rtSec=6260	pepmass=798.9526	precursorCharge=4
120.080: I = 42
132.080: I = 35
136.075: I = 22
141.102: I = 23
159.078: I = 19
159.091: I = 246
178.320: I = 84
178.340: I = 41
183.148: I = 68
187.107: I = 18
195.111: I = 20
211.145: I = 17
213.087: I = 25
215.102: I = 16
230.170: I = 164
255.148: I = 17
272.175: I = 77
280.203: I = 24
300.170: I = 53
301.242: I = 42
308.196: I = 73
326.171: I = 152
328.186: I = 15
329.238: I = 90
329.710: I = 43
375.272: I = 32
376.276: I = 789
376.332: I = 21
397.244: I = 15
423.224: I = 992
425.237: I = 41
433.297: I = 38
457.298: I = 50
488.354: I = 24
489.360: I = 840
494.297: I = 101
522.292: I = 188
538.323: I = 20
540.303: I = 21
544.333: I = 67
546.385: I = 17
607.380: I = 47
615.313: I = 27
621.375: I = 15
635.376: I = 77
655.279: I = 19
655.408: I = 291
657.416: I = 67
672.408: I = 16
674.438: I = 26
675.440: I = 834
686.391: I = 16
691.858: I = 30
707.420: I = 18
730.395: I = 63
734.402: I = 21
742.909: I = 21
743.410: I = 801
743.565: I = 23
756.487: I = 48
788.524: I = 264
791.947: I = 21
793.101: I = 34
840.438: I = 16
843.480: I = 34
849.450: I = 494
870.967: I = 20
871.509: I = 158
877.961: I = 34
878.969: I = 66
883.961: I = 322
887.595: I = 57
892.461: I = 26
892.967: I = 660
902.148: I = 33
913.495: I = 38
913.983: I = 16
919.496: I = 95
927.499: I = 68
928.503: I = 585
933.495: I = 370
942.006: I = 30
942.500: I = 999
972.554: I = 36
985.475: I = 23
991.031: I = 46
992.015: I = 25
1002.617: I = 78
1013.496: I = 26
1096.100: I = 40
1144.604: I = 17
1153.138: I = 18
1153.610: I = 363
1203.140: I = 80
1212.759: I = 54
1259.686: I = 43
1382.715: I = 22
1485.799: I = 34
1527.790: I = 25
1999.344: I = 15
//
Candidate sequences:
- [+229.1629]-VQSLVDTIREDPDSVPPIDVLWIK[+229.1629] (99%)
Mods: a TMT 6/10/11-plex tag on the N-terminus and a TMT 6/10/11-plex tag on K24 | Molecular formula: C140[13C]8H240N32[15N]2O43 | Mass error: -1.1 ppm | Matched intensity: 83% | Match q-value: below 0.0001 | Protein: Sulfiredoxin-1 (SRXN1, Q9BYN0) | Protein positions: 62-85 | Precursor neutral mass: 3191.781 Da
Ions assigned:
ion	m/z
imm W	159.091
internal PI-CO	183.148
internal SV	187.107
internal PP	195.111
internal PI	211.145
internal DP	213.087
internal VD	215.102
cleaved tag	230.170
internal LW-CO	272.175
internal LW	300.170
a1	301.242
internal PPI	308.196
internal PID	326.171
internal LVD	328.186
b1	329.238
y3-NH3²⁺	329.710
y1	376.276
internal PPID	423.224
internal PIDV	425.237
b2	457.298
y2	489.360
internal PPIDV	522.292
internal PIDVL	538.323
b3	544.333
b9²⁺	621.375
internal PPIDVL	635.376
y9²⁺	655.408
b4	657.416
y3	675.440
b11-H2O²⁺	734.402
b11²⁺	743.410
b5	756.487
y4	788.524
b13-H2O²⁺	840.438
b13²⁺	849.450
b6	871.509
b14-H2O²⁺	883.961
y5	887.595
b14²⁺	892.967
b15-H2O²⁺	933.495
b15²⁺	942.500
b7	972.554
b16²⁺	991.031
y6	1002.617
b18²⁺	1096.100
b19-H2O²⁺	1144.604
y18-NH3²⁺	1153.138
b19²⁺	1153.610
b20²⁺	1203.140
y8	1212.759
b21²⁺	1259.686
b11	1485.799

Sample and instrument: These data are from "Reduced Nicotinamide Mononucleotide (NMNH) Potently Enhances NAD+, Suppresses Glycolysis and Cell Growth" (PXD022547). The specimen is from Homo sapiens. The digesting enzyme was trypsin. Spectra were recorded on Orbitrap Fusion Lumos using HCD fragmentation.